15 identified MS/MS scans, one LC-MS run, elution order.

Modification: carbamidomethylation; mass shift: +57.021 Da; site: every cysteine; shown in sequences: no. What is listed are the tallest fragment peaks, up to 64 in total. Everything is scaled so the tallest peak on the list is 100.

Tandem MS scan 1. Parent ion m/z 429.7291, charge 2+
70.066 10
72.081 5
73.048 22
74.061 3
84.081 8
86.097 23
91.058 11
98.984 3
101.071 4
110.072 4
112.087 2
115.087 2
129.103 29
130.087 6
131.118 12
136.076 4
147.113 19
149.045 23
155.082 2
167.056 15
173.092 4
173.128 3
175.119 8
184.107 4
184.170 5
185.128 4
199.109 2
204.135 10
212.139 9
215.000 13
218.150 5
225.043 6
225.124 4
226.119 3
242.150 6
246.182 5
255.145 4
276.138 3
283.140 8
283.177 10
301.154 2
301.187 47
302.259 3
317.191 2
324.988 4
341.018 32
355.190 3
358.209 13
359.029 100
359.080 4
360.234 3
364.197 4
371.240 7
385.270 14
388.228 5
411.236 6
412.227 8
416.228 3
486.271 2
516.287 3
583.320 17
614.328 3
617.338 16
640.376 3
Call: M(ox)KPDVPR (90%)
Order not shown by the fragments: M1-K2, V5-P6
Fragment assignments: {"583.320": "y5", "70.066": "imm P", "212.139": "b2-64", "175.119": "y1", "84.081": "imm K-17", "371.240": "y3", "72.081": "imm V", "255.145": "y2-17", "276.138": "b2", "486.271": "y4", "112.087": "imm R-17"}

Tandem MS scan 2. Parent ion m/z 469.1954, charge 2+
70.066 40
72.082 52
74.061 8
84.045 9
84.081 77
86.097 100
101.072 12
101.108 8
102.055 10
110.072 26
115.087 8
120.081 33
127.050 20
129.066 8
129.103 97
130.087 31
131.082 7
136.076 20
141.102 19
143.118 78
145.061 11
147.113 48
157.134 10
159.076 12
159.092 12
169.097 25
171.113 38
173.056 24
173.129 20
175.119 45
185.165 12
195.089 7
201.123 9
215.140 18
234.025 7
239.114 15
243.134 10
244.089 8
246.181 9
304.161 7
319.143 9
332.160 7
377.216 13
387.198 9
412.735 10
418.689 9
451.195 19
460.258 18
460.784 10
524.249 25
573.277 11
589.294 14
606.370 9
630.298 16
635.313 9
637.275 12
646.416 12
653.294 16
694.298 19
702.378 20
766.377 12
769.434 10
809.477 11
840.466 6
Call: GDAGWM(ox)ER (90%)
Order not shown by the fragments: G1-D2
Fragment assignments: {"175.119": "y1", "173.056": "b2", "451.195": "y3", "694.298": "y5", "630.298": "y5-64", "637.275": "y4", "159.092": "imm W", "145.061": "a2", "573.277": "y4-64", "102.055": "imm E", "84.045": "imm E-18", "387.198": "y3-64", "319.143": "y4(2+)", "244.089": "b3", "304.161": "y2"}

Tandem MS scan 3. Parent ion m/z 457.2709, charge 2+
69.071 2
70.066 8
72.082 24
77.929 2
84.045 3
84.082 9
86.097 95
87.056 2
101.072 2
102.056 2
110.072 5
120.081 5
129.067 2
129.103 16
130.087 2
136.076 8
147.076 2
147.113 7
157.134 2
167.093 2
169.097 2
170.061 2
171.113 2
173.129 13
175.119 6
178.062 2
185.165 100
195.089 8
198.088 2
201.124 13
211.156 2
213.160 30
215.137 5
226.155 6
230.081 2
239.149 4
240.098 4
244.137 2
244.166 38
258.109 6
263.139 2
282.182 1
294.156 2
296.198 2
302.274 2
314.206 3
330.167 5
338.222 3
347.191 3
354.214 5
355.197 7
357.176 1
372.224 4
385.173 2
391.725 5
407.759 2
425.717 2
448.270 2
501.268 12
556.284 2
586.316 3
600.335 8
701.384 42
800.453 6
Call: IVTVEQPK (99%)
Order not shown by the fragments: none
Fragment assignments: {"185.165": "a2", "86.097": "imm L/I", "701.384": "y6", "244.166": "y2", "213.160": "b2", "72.082": "imm V", "129.103": "y1-18", "173.129": "int VT-28", "201.124": "int VT", "501.268": "y4", "84.082": "imm K-17", "70.066": "imm P", "600.335": "y5", "147.113": "y1", "355.197": "y3-17", "226.155": "y2-18", "258.109": "int EQ", "800.453": "y7", "330.167": "int TVE", "354.214": "y3-18", "391.725": "y7-18(2+)", "372.224": "y3", "240.098": "int EQ-18", "84.045": "imm E-18", "314.206": "b3", "130.087": "y1-17", "102.056": "imm E", "101.072": "imm Q", "296.198": "b3-18", "448.270": "precursor-18(2+)", "357.176": "int VEQ"}

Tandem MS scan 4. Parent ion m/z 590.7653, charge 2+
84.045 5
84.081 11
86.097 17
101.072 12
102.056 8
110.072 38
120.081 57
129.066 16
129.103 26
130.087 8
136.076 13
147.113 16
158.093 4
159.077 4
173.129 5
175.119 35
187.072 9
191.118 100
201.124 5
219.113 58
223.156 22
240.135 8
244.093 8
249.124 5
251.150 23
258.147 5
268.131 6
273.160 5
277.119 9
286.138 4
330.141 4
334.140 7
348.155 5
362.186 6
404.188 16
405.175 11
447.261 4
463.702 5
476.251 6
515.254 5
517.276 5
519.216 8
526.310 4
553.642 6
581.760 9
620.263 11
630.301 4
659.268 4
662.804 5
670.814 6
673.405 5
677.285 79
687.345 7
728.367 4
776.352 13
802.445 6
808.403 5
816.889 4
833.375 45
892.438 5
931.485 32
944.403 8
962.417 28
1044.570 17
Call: AFEGVGTDNDR (99%)
Order not shown by the fragments: A1-F2, N9-D10
Fragment assignments: {"191.118": "a2", "677.285": "y6", "219.113": "b2", "120.081": "imm F", "833.375": "y8", "175.119": "y1", "962.417": "y9", "404.188": "y3", "776.352": "y7", "620.263": "y5", "405.175": "b4", "277.119": "int FE", "187.072": "int EG", "581.760": "precursor-18(2+)", "519.216": "y4", "102.056": "imm E", "944.403": "y9-18", "240.135": "int VGT-18", "334.140": "int FEG", "268.131": "int EGV-18", "249.124": "int FE-28", "348.155": "b3", "84.045": "imm E-18", "258.147": "int VGT", "158.093": "y1-17", "330.141": "b3-18", "659.268": "y6-18", "286.138": "int EGV", "159.077": "int GT"}

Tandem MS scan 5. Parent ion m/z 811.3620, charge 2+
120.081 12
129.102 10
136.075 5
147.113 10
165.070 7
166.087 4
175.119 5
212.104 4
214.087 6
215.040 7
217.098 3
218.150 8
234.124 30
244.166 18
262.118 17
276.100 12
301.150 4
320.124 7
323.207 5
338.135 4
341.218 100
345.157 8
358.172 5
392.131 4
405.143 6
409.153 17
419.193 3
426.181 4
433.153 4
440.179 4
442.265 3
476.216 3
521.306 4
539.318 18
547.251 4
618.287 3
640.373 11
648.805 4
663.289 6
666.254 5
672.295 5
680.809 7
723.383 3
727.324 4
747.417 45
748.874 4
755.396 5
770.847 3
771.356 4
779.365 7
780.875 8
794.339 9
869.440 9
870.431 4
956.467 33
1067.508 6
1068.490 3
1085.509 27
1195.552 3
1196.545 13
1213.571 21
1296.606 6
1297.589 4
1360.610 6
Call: NFM(ox)QESNDTPTPPK (99%)
Order not shown by the fragments: N1-F2
Fragment assignments: {"341.218": "y3", "956.467": "y9", "234.124": "a2", "1085.509": "y10", "1213.571": "y11", "539.318": "y5", "244.166": "y2", "409.153": "b3", "262.118": "b2", "1196.545": "y11-17", "120.081": "imm F", "276.100": "int M(ox)Q", "640.373": "y6", "147.113": "y1", "129.102": "y1-18", "869.440": "y8", "345.157": "b3-64", "680.809": "y12(2+)", "779.365": "precursor-64(2+)", "405.143": "int M(ox)QE", "1067.508": "y10-18", "1360.610": "y12", "1296.606": "y12-64", "755.396": "y7", "323.207": "y3-18", "672.295": "y12-17(2+)", "666.254": "b5", "521.306": "y5-18", "392.131": "b3-17", "648.805": "y12-64(2+)", "442.265": "y4", "1195.552": "y11-18", "1068.490": "y10-17"}

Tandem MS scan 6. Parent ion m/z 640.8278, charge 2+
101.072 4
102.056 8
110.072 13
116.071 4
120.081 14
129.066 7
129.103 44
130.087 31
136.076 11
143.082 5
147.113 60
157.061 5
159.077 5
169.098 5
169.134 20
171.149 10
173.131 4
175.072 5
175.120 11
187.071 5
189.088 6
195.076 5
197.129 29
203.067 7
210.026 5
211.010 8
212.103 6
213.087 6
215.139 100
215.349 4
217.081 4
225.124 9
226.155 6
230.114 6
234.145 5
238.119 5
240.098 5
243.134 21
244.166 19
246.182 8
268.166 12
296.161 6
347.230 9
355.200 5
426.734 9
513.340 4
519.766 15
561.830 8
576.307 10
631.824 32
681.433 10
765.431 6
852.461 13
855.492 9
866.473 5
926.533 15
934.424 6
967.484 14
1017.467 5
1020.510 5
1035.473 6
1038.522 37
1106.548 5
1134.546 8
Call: EIADSFRDTVK (99%)
Order not shown by the fragments: F6-D8
Fragment assignments: {"215.139": "a2", "147.113": "y1", "129.103": "y1-18", "1038.522": "y9", "631.824": "precursor-18(2+)", "130.087": "y1-17", "243.134": "b2", "519.766": "y9(2+)", "120.081": "imm F", "967.484": "y8", "852.461": "y7", "576.307": "y10(2+)", "347.230": "y3", "426.734": "y7(2+)", "225.124": "b2-18", "102.056": "a1", "246.182": "y2", "1134.546": "b10", "203.067": "int DS", "934.424": "b8", "1035.473": "b9", "189.088": "int DT-28", "765.431": "y6", "296.161": "b3-18", "187.071": "int AD", "1106.548": "a10", "1020.510": "y9-18", "1017.467": "b9-18", "159.077": "int AD-28", "175.072": "int DS-28", "217.081": "int DT"}

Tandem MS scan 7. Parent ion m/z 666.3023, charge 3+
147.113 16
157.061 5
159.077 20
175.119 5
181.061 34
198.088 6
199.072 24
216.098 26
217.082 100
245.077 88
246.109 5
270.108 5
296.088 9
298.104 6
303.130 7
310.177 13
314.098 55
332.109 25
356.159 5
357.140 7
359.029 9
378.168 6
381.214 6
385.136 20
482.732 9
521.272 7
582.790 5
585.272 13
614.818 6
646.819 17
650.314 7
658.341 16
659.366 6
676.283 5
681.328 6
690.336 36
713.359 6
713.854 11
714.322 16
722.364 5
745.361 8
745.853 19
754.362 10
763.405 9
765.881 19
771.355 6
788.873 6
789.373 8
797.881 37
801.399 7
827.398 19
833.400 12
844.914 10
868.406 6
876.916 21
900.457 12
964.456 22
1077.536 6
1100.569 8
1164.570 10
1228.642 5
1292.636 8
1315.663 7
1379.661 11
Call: DESASQSGASLHLEGM(ox)AYK (99%)
Order not shown by the fragments: D1-E2, G8-A9, L13-E14, G15-M16
Fragment assignments: {"217.082": "a2", "245.077": "b2", "314.098": "b3-18", "797.881": "y15(2+)", "690.336": "y13(2+)", "216.098": "int SQ", "332.109": "b3", "964.456": "y8", "876.916": "y17(2+)", "385.136": "b4-18", "159.077": "int SA", "745.853": "y14-17(2+)", "765.881": "y15-64(2+)", "827.398": "y7", "646.819": "y12(2+)", "658.341": "y13-64(2+)", "147.113": "y1", "585.272": "y5", "310.177": "y2", "833.400": "y16(2+)", "900.457": "y8-64", "1379.661": "y13", "754.362": "y14(2+)", "844.914": "y17-64(2+)", "1164.570": "y10", "482.732": "y8(2+)", "745.361": "y14-18(2+)", "789.373": "y15-17(2+)", "1292.636": "y12", "1100.569": "y10-64", "303.130": "int SQS", "1315.663": "y13-64", "650.314": "y6-64", "801.399": "y16-64(2+)", "521.272": "y5-64", "381.214": "y3", "1077.536": "y9", "868.406": "y17-17(2+)", "614.818": "y12-64(2+)", "681.328": "y13-18(2+)", "198.088": "int SQ-18", "788.873": "y15-18(2+)", "582.790": "y10(2+)", "246.109": "int SAS", "722.364": "y14-64(2+)"}

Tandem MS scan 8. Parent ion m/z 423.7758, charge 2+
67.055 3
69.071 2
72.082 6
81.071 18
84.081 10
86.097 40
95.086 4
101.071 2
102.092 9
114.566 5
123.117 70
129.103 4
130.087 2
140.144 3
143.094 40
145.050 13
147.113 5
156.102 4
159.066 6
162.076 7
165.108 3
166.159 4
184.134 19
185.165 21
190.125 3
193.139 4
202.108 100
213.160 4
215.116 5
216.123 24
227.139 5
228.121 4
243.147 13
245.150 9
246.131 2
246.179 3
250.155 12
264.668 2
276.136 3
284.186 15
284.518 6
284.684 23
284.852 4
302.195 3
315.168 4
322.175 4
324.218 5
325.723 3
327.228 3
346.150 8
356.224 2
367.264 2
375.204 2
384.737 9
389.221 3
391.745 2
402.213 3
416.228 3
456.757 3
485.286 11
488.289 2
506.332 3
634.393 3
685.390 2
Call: IVQFLVK (90%)
Order not shown by the fragments: I1-V2
Fragment assignments: {"86.097": "imm L/I", "185.165": "a2", "84.081": "imm K-17", "72.082": "imm V", "147.113": "y1", "213.160": "b2", "129.103": "y1-18", "634.393": "y5", "246.179": "y2", "506.332": "y4", "488.289": "b4", "130.087": "y1-17", "101.071": "imm Q"}

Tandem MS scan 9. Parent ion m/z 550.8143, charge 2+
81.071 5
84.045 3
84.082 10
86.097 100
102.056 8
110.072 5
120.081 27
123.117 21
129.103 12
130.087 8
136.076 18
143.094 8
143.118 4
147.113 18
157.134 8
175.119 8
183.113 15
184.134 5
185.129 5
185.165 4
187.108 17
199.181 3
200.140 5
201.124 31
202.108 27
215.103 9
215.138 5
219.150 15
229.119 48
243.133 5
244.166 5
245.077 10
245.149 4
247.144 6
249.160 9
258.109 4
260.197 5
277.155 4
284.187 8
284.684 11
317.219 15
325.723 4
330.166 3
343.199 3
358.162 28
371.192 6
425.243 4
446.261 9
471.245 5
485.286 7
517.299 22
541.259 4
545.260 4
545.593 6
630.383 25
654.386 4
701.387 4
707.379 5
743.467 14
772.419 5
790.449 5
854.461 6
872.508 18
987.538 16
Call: LDELLAEGIK (99%)
Order not shown by the fragments: none
Fragment assignments: {"86.097": "imm L/I", "229.119": "b2", "201.124": "a2", "358.162": "b3", "630.383": "y6", "517.299": "y5", "147.113": "y1", "872.508": "y8", "987.538": "y9", "317.219": "y3", "743.467": "y7", "129.103": "y1-18", "245.077": "int DE", "84.082": "imm K-17", "446.261": "y4", "102.056": "imm E", "157.134": "int LA-28", "130.087": "y1-17", "371.192": "int LAEG", "215.138": "int EL-28", "471.245": "b4", "243.133": "int EL", "185.129": "int LA", "260.197": "y2", "258.109": "int AEG", "330.166": "a3", "84.045": "imm E-18"}

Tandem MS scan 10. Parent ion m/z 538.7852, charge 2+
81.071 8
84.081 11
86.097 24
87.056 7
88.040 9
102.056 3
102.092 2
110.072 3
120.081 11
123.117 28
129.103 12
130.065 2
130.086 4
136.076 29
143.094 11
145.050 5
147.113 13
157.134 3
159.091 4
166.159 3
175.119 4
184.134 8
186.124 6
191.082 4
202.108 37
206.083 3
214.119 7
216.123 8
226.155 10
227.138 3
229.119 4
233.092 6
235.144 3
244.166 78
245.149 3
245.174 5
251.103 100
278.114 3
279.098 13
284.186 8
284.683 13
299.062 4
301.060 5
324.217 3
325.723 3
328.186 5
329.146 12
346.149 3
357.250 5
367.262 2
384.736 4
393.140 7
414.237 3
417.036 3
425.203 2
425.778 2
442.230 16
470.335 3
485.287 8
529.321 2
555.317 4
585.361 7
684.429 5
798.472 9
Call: DYNVDLIPK (99%)
Order not shown by the fragments: D1-Y2
Fragment assignments: {"251.103": "a2", "244.166": "y2", "136.076": "imm Y", "86.097": "imm L/I", "442.230": "int NVDL", "147.113": "y1", "279.098": "b2", "329.146": "int NVD", "129.103": "y1-18", "84.081": "imm K-17", "226.155": "y2-18", "798.472": "y7", "88.040": "a1", "393.140": "b3", "585.361": "y5", "214.119": "int NV", "87.056": "imm N", "186.124": "int NV-28", "328.186": "int VDL", "684.429": "y6", "357.250": "y3", "130.086": "y1-17", "229.119": "int DL", "278.114": "int YN", "470.335": "y4", "227.138": "y2-17"}

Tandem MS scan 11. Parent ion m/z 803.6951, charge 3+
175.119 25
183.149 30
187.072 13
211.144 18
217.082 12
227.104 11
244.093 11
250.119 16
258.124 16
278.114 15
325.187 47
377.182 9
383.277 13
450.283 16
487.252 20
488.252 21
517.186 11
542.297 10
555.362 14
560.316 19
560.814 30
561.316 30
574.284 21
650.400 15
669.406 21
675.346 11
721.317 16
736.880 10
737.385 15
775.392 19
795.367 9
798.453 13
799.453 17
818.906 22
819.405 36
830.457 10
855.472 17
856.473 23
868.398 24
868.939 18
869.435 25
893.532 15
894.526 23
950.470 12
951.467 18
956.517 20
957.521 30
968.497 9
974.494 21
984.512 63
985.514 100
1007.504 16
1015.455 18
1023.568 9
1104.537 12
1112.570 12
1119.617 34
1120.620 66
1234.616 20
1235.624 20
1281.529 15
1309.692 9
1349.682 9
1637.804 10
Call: DESGAVHVENGEGLFFM(ox)SPGDAK (90%)
Order not shown by the fragments: D1-V8, E9-G13, P19-K23
Fragment assignments: {"868.398": "y8", "574.284": "y6", "487.252": "y5", "1015.455": "y9", "721.317": "y7", "1281.529": "b13", "217.082": "a2", "795.367": "b8"}
Likely also present: RILTANEGEPLNYVSAENDPEGSVSIFKR (4+), giving y1 175.119, b3 383.277, y3 450.283, b5 555.362, y5 650.400, b6 669.406, b7 798.453, b8 855.472, b9 984.512, y10 1119.617

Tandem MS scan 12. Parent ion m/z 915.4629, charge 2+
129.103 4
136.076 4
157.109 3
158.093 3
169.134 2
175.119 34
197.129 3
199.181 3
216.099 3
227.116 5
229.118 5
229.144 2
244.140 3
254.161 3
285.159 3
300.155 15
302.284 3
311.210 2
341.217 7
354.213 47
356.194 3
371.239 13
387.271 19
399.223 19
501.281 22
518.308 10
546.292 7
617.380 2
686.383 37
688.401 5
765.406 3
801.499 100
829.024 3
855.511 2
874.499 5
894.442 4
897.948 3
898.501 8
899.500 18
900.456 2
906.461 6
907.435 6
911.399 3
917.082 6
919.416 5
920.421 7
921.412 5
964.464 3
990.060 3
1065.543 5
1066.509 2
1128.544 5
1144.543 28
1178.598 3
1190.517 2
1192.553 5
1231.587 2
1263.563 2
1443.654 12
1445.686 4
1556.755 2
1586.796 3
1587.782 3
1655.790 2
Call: SRGFGFITYDSPDIVR (99%)
Order not shown by the fragments: S1-R2, G3-F6, Y9-D10, P12-D13
Fragment assignments: {"686.383": "y6", "175.119": "y1", "1144.543": "b10", "387.271": "y3", "1443.654": "b13", "906.461": "precursor-18(2+)", "227.116": "b2-17", "136.076": "imm Y", "244.140": "b2", "964.464": "y8", "158.093": "y1-17", "157.109": "y1-18", "1178.598": "y10", "765.406": "b7", "1586.796": "y14", "1655.790": "b15", "1556.755": "b14", "1231.587": "b11"}

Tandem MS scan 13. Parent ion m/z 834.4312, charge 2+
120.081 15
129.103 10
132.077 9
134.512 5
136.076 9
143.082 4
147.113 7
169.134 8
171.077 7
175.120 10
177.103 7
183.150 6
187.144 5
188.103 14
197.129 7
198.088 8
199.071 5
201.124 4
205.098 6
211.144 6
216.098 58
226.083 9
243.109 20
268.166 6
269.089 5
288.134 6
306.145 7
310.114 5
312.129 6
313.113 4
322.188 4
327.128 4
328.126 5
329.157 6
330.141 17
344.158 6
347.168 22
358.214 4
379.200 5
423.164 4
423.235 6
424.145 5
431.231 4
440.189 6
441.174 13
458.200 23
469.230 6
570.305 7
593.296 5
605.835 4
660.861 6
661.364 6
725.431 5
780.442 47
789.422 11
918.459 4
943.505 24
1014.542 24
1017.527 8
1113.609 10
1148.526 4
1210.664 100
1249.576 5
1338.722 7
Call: NTNQPVAYPIFTFR (99%)
Order not shown by the fragments: N1-T2, P9-I10
Fragment assignments: {"1210.664": "y10", "216.098": "b2", "780.442": "y6", "1014.542": "y8", "943.505": "y7", "458.200": "b4", "243.109": "int NQ", "330.141": "b3", "120.081": "imm F", "188.103": "a2", "441.174": "b4-17", "175.120": "y1", "1113.609": "y9", "136.076": "imm Y", "169.134": "int PV-28", "198.088": "b2-18", "1338.722": "y11", "197.129": "int PV", "570.305": "y4", "211.144": "int PI", "440.189": "b4-18", "661.364": "y11-18(2+) iso1", "183.150": "int PI-28", "268.166": "int PVA", "312.129": "b3-18", "423.235": "y3", "660.861": "y11-18(2+)", "344.158": "int TNQ", "199.071": "b2-17", "358.214": "int PIF", "313.113": "b3-17", "322.188": "y2", "605.835": "y10(2+)", "431.231": "int PVAY"}

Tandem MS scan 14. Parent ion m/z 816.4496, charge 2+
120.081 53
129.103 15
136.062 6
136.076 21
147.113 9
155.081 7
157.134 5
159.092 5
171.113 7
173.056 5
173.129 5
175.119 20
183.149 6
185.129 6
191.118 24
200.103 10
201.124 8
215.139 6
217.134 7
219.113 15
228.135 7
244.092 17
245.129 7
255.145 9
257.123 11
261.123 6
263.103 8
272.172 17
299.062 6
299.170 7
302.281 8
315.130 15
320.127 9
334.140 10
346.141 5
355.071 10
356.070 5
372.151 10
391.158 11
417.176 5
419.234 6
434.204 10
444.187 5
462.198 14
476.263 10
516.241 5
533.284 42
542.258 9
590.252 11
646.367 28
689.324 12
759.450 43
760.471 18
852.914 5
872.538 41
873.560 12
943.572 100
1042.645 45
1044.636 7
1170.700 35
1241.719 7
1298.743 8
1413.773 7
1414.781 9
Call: AFDGAQVAILLGGFPR (99%)
Order not shown by the fragments: A1-F2
Fragment assignments: {"943.572": "y9", "120.081": "imm F", "1042.645": "y10", "759.450": "y7", "533.284": "y5", "872.538": "y8", "1170.700": "y11", "646.367": "y6", "191.118": "a2", "175.119": "y1", "272.172": "y2", "244.092": "int DGA", "219.113": "b2", "462.198": "b5", "689.324": "b7", "391.158": "b4", "590.252": "b6", "257.123": "int GAQ", "372.151": "int DGAQ", "200.103": "int AQ", "334.140": "b3", "476.263": "y4", "434.204": "a5", "320.127": "int FDG", "255.145": "y2-17", "1414.781": "y14 iso1", "263.103": "int FD", "1298.743": "y13", "299.170": "int AQV", "217.134": "int FP-28", "171.113": "int VA", "228.135": "int QV", "1241.719": "y12", "1413.773": "y14", "245.129": "int FP", "419.234": "y3", "185.129": "int AI", "444.187": "b5-18", "173.056": "int DG", "157.134": "int AI-28"}

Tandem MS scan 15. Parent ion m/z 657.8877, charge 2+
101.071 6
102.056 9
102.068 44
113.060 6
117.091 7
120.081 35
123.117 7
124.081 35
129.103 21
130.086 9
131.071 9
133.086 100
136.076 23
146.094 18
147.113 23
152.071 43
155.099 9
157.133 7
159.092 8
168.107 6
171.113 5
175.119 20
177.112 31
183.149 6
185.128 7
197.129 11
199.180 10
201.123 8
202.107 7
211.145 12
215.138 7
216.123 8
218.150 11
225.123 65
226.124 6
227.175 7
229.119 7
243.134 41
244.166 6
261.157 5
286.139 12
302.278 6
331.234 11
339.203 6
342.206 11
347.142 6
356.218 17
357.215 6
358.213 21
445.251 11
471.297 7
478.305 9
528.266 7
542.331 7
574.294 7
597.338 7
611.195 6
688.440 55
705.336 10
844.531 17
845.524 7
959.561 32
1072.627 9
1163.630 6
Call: (ac)-SILDGVPLFLAK (99%)
Order not shown by the fragments: S1-I2, P7-L8
Fragment assignments: {"225.123": "b2-18", "688.440": "y6", "243.134": "b2", "120.081": "imm F", "959.561": "y9", "147.113": "y1", "129.103": "y1-18", "358.213": "int PLF", "844.531": "y8", "356.218": "b3", "286.139": "int LDG", "342.206": "int ILD", "218.150": "y2", "331.234": "y3", "478.305": "y4", "102.056": "a1", "130.086": "y1-17", "201.123": "y2-17", "215.138": "a2", "528.266": "b5", "471.297": "int PLFL", "542.331": "int PLFLA", "226.124": "b2-18 iso1"}

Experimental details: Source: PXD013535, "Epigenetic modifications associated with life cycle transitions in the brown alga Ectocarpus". This one is from Ectocarpus siliculosus. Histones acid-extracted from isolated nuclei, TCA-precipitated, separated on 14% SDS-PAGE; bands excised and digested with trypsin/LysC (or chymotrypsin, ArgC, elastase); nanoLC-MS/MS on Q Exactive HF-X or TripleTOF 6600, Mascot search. Proteolysis was carried out with trypsin. Instrument used: Q Exactive HF-X. Fragmentation used: HCD.